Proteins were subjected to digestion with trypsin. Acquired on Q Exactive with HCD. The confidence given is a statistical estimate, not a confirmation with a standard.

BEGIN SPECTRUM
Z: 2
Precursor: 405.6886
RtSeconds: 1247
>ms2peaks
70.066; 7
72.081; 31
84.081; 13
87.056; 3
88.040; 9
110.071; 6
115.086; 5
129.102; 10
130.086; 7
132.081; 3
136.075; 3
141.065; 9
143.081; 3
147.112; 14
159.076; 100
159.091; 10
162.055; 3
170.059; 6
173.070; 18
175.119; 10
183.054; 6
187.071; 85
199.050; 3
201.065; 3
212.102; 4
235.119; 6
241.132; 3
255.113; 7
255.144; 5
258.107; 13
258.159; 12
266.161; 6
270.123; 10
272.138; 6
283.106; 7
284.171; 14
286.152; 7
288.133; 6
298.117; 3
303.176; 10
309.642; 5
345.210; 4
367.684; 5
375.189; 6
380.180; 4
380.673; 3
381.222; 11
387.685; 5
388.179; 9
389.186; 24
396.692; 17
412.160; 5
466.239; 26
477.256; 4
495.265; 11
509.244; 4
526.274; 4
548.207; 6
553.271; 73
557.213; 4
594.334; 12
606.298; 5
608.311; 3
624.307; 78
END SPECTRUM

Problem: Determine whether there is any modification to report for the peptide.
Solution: None.

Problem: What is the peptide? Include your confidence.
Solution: {"DAASYQR": "almost certain"}

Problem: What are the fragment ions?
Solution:
- 175.119: y(1) +R
- 303.176: y(2) +Q
- 466.239: y(3) +Y
- 553.271: y(4) +S
- 624.307: y(5) +A
- 187.071: b(2) +DA
- 258.107: b(3) +A
- 286.152: y(2)-NH3
- 606.298: y(5)-H2O
- 88.040: a(1)
- 159.076: a(2)
- 115.086: int(AA-CO)
- 143.081: int(AA)
- 136.075: imm(Y)